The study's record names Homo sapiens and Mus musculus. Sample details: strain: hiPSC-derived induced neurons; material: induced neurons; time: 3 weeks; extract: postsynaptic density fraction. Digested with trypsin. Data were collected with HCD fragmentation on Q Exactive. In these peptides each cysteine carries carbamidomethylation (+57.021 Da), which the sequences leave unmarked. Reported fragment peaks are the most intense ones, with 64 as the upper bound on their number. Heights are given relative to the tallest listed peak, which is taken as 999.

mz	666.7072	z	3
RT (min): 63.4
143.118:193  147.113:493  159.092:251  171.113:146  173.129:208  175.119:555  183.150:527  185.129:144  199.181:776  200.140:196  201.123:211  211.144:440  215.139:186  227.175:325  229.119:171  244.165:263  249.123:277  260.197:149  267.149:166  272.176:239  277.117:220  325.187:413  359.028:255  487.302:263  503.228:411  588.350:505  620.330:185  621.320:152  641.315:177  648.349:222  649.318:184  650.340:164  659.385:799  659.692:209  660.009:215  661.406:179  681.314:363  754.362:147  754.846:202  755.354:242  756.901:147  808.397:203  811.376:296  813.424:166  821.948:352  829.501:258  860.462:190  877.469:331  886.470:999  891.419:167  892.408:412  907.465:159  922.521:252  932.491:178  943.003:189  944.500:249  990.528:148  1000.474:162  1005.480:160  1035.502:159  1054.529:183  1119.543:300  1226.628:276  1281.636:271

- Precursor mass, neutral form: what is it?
  1997.100 Da; that is (m/z − 1.00728) times 3.

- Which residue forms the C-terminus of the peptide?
  Arginine (R)

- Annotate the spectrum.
  y16^2+: 886.470
y6: 659.385
a2: 199.181
y1: 175.119
y5: 588.350
y15^2+: 821.948
y16-H2O^2+: 877.469
b2: 227.175
b11: 1226.628
y4: 487.302
y8: 829.501
y9: 944.500
y17^2+: 943.003
y15-NH3^2+: 813.424

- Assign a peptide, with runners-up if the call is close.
  LLETLREAQDGLATAQLR [99%]

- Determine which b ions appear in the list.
  b2 and b11.